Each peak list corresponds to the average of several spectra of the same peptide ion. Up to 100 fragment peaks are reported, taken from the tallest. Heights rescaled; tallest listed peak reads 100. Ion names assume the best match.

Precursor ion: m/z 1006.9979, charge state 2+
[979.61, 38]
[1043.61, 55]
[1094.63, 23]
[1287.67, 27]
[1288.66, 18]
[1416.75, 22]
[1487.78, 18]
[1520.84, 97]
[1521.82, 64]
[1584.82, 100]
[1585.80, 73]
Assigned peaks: y9 at 1043.61, y11 +ED at 1287.67, y12 +E at 1416.75, y13 +A at 1487.78, y14 +P at 1584.82, y11 isotope at 1288.66, y14 isotope at 1585.80
Proposed peptide: TTILPAEEDFPAIM[Oxidation]SSFK (fairly confident, 90%)
Modifications: oxidation on M14; Elemental formula: C91H141N19O30S; Matched intensity: 59%; Order taken from the database: T1-L4, E8-D9, F10-K18

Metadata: The analysed material came from Zea mays. Frag. method: HCD. Low-resolution MS/MS; allow 0.5 m/z on fragment masses.